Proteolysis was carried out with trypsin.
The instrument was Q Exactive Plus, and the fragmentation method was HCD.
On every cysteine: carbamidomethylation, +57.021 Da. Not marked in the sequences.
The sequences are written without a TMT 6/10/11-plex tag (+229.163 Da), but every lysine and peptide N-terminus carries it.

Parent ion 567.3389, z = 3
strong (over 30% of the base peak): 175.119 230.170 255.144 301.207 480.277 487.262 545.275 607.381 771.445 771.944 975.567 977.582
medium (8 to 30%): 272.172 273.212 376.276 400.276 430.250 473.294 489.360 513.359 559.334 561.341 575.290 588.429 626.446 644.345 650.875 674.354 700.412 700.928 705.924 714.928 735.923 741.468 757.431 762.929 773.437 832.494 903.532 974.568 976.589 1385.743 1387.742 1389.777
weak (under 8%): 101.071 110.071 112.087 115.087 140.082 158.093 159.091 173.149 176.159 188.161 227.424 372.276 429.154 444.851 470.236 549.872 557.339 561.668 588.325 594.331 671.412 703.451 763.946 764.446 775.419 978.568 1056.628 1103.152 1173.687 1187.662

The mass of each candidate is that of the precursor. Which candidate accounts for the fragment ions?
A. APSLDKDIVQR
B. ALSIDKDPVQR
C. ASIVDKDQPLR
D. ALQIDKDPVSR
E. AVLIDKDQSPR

The answer is AVLIDKDQSPR, option E.

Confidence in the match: 0.90
Fragment ions:
ion	m/z
b7²⁺	607.381
whole tag	230.170
y4	487.262
y6²⁺	480.277
b1	301.207
y1	175.119
y2-NH3	255.144
b3	513.359
b5	741.468
b2	400.276
a1	273.212
b9²⁺	714.928
y10²⁺	700.412
y2	272.172
internal DK	473.294
y9²⁺	650.875
parent-H2O³⁺	561.341
b9-H2O²⁺	705.924
b4	626.446
R-NH3 immonium	112.087
y4-NH3	470.236
b6²⁺	549.872
b8²⁺	671.412
y1-NH3	158.093
parent-NH3³⁺	561.668
y8	1187.662
y8²⁺	594.331
a2	372.276
Q immonium	101.071